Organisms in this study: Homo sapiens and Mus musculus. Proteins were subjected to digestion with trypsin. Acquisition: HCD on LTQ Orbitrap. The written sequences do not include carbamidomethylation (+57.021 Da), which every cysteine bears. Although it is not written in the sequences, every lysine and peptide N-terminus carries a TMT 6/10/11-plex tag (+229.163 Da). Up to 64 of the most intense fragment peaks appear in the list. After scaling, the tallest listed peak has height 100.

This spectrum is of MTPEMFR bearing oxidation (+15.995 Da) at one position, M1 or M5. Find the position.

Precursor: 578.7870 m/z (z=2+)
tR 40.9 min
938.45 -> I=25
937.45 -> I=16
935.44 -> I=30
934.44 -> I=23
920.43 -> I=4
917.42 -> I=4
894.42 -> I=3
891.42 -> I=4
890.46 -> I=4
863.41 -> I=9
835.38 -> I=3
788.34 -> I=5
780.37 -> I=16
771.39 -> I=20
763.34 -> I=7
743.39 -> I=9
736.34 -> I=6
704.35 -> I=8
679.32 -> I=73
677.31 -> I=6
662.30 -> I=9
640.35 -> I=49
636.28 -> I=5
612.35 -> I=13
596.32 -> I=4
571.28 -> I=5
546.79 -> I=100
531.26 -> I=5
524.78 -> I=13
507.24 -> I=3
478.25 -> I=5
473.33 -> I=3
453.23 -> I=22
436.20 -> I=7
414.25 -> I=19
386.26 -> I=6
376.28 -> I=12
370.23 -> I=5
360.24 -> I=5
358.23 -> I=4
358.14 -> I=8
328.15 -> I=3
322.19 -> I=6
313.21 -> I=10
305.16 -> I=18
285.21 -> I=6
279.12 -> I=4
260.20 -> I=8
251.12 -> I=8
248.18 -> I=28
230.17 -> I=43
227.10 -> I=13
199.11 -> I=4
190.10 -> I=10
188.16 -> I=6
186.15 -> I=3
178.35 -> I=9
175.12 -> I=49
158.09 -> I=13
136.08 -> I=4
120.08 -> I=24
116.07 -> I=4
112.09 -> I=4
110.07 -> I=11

y3 at 453.23, y5 at 679.32 and y6 at 780.37 can be explained by M1 but not by M5. Site = M1; peptide = M[Oxidation]TPEMFR.

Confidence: secure
Assignments:
112.09,R-NH3 immonium
120.08,F immonium
158.09,y1-NH3
175.12,y1
230.17,cleaved tag
305.16,y2-NH3
322.19,y2
328.15,internal TPE
358.14,internal PEM
414.25,b2-CH4SO
436.20,y3-NH3
453.23,y3
478.25,b2
546.79,parent-CH4SO(2+)
640.35,b4-CH4SO
662.30,y5-NH3
679.32,y5
704.35,b4
763.34,y6-NH3
771.39,b5-CH4SO
780.37,y6